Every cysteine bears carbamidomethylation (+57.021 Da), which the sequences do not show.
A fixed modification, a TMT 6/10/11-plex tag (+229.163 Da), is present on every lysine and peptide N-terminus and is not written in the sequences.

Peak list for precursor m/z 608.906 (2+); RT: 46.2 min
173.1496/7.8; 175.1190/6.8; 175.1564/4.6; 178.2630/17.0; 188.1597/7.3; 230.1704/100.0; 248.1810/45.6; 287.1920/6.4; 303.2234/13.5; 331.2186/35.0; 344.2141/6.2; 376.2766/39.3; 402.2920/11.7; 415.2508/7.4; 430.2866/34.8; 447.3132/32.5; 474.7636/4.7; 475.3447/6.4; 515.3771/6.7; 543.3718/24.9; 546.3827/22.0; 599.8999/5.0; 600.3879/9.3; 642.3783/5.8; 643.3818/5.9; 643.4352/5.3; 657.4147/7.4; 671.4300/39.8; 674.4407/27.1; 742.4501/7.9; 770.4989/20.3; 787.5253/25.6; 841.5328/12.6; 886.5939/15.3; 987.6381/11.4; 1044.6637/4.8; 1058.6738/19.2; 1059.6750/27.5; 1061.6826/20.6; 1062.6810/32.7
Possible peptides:
- TVIQVAK - 99%
Molecular formula: C50[13C]8H103N11[15N]2O14 | Theoretical neutral mass: 1215.7957 Da | Matched intensity: 66% | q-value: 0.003 | Order not shown by the fragments: none
Peak assignments: 230.1704 = whole tag; 671.4300 = b4; 376.2766 = y1; 331.2186 = b1; 430.2866 = b2; 447.3132 = y2; 674.4407 = y4; 787.5253 = y5; 543.3718 = b3; 546.3827 = y3; 770.4989 = b5; 886.5939 = y6; 303.2234 = a1; 841.5328 = b6; 402.2920 = a2; 600.3879 = precursor-NH3 2+; 657.4147 = y4-NH3; 515.3771 = a3; 643.4352 = a4; 599.8999 = precursor-H2O 2+

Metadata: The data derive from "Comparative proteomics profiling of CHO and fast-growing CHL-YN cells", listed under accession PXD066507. Taxon: Cricetulus griseus. Conditions of this sample: tmt channels: CHO-K1-IgG cells, CHL-YN-IgG cells, lung tissue (triplicates); fraction: 24. Enzyme: trypsin. How were the spectra acquired? On Orbitrap Fusion Lumos, using HCD.